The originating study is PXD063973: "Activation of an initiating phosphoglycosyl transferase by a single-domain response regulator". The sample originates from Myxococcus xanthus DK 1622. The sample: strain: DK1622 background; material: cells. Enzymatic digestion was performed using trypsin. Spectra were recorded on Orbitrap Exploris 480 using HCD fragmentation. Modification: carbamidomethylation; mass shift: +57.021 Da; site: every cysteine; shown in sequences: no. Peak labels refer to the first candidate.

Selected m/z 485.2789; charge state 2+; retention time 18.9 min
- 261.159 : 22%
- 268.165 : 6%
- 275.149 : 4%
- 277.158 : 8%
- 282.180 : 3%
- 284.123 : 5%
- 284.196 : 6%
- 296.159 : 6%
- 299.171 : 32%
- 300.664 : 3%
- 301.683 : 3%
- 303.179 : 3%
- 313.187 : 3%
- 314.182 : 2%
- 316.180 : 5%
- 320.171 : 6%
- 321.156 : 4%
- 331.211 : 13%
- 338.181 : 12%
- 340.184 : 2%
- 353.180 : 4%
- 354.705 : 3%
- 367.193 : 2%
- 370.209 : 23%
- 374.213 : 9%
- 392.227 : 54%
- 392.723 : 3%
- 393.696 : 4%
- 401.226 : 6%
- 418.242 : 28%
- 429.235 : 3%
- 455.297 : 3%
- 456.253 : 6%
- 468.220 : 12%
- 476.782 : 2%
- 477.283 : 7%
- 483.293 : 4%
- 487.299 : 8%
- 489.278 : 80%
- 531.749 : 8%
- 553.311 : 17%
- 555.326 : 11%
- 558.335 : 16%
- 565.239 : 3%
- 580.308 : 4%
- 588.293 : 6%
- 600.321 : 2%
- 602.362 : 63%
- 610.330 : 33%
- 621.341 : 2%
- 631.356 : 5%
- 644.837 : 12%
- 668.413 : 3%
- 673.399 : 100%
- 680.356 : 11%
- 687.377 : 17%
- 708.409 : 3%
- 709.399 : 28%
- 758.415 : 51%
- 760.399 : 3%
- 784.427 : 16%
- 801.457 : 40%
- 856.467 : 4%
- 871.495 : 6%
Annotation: 610.330 y6 | 709.399 y7 | 261.159 b2 | 553.311 y5 | 277.158 y5 2+ | 456.253 y4 | 856.467 y8 | 708.409 b7
Hits:
1. IFVGPPPSR [90%]
Chemical formula: C46H72N12O11 | Precursor error: -1.1 ppm | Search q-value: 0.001 | Protein: Propionyl-CoA carboxylase, alpha subunit (pccA, Q1DDA2) | Organism: Myxococcus xanthus | Specificity: one end was not made by the enzyme